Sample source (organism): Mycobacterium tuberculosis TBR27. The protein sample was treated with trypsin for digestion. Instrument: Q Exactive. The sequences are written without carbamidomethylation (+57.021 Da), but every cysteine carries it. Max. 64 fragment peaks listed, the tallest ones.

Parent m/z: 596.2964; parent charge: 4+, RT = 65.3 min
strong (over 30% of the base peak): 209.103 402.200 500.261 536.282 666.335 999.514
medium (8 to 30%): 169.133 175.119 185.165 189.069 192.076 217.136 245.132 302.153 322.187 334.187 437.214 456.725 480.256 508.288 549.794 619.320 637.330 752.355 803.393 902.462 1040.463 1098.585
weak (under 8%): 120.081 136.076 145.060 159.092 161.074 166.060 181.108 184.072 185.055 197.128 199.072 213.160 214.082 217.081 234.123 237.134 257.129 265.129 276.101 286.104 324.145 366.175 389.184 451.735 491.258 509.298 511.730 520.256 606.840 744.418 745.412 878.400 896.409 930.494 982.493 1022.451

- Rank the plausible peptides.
  AHLDVTDSGSGMLVPVHWGTFR [near certain]

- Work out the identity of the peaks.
  y8: 999.514
y8 2+: 500.261
y6 2+: 402.200
y5: 666.335
b2: 209.103
b5: 536.282
y6: 803.393
y4: 480.256
b4: 437.214
y9 2+: 549.794
b3: 322.187
int. GML: 302.153
b7: 752.355
int. LV-CO: 185.165
int. GM: 189.069
int. VP-CO: 169.133
int. PVH: 334.187
b6: 637.330
int. ML: 245.132
b6-H2O: 619.320
y1: 175.119
int. ML-CO: 217.136
y9: 1098.585
b11: 1040.463
a5: 508.288
y7: 902.462
int. SGM: 276.101
b9: 896.409
int. VP: 197.128
b11-H2O: 1022.451
a2: 181.108
Imm-W: 159.092
int. GM-CO: 161.074
b9-H2O: 878.400
y8-H2O 2+: 491.258
int. TD: 217.081
int. SG: 145.060
int. SGML: 389.184
int. HLD: 366.175
int. LV: 213.160
int. HW: 324.145
y7 2+: 451.735
a5 isotope: 509.298
int. VH: 237.134
y8-NH3: 982.493
Imm-F: 120.081
b11-H2O 2+: 511.730
int. TD-H2O: 199.072

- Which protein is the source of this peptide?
  Uncharacterized protein Rv0906 (Rv0906, P9WKP3), residues 304 to 325.

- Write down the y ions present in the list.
  y1, y4, y5, y6, y7, y8 and y9.

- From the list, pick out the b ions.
  b2, b3, b4, b5, b6, b7, b9 and b11.

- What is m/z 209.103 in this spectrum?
  It is b2 at m/z 209.103: the first 2 residues (AH), charge 1+.